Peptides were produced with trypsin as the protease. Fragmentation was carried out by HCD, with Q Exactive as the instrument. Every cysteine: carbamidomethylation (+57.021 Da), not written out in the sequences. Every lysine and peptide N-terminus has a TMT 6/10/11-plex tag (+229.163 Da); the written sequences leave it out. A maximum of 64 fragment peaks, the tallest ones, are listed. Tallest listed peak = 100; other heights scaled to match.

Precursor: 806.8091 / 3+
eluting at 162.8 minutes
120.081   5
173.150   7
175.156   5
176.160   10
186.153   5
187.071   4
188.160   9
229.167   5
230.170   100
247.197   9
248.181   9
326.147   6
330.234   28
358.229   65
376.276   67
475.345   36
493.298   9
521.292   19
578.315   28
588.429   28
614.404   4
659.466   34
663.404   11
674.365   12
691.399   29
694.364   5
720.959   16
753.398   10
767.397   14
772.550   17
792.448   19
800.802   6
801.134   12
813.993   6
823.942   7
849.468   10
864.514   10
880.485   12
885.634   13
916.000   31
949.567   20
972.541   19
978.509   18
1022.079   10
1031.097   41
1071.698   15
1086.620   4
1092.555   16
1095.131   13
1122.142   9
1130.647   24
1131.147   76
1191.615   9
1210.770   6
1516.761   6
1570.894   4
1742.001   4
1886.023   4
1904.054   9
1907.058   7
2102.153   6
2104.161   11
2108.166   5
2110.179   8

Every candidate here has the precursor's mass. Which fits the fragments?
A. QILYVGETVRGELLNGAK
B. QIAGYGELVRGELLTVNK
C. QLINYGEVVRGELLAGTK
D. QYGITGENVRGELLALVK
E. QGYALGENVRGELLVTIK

Final answer: D, QYGITGENVRGELLALVK. Matched b and y ions stand at 4 for A, 4 for B, 4 for C, 30 for D and 5 for E.

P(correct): 99%
What each peak is: 187.071 = int. GE, 230.170 = intact tag, 330.234 = y4 2+, 358.229 = b1, 376.276 = y1, 475.345 = y2, 493.298 = a2, 521.292 = b2, 578.315 = b3, 588.429 = y3, 614.404 = y9 2+, 659.466 = y4, 663.404 = a4, 674.365 = b10 2+, 691.399 = b4, 694.364 = b11-NH3 2+, 720.959 = y11 2+, 767.397 = b12 2+, 772.550 = y5, 792.448 = b5, 800.802 = p-H2O 3+, 801.134 = p-NH3 3+, 813.993 = y13 2+, 823.942 = b13 2+, 849.468 = b6, 864.514 = y14 2+, 880.485 = b14 2+, 885.634 = y6, 916.000 = b15 2+, 949.567 = y16 2+, 972.541 = b16 2+, 978.509 = b7, 1022.079 = b17 2+, 1031.097 = y17 2+, 1071.698 = y8, 1092.555 = b8, 1191.615 = b9, 1210.770 = y9-NH3, 1516.761 = b12-NH3